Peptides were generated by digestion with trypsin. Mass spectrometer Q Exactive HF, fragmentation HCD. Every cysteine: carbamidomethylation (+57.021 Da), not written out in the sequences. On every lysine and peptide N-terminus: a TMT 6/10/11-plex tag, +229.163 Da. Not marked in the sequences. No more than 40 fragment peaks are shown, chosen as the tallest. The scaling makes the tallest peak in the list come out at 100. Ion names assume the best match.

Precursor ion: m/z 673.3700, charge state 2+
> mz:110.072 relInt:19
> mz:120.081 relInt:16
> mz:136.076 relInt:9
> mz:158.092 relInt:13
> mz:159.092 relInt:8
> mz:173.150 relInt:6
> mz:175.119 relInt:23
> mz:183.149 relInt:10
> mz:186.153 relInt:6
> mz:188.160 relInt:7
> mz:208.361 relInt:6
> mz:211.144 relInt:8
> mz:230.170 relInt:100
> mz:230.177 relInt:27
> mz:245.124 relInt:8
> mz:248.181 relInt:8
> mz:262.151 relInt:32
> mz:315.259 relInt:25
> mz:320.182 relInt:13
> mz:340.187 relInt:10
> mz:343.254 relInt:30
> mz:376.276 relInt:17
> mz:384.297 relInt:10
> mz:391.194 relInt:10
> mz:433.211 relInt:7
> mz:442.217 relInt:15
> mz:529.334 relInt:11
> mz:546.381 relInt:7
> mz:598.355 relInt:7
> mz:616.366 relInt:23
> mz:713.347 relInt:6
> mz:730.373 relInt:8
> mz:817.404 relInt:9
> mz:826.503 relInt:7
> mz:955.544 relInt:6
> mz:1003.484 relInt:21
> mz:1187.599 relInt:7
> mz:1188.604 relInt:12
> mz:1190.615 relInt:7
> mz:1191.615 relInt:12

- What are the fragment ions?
  230.170	tag ion
262.151	y2
343.254	b1
315.259	a1
616.366	b3
175.119	y1
1003.484	y8
158.092	y1-NH3
529.334	b2
183.149	PL-CO internal
340.187	PLE internal
391.194	y3
817.404	y7
730.373	y6
245.124	y2-NH3
211.144	PL internal
159.092	W immonium
826.503	b5
598.355	b3-H2O
955.544	b6
713.347	y6-NH3

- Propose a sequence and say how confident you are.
  IWSPLEESR (prob. 99%)

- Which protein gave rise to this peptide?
  DDB1- and CUL4-associated factor 6 (DCAF6, Q58WW2), residues 787 to 795.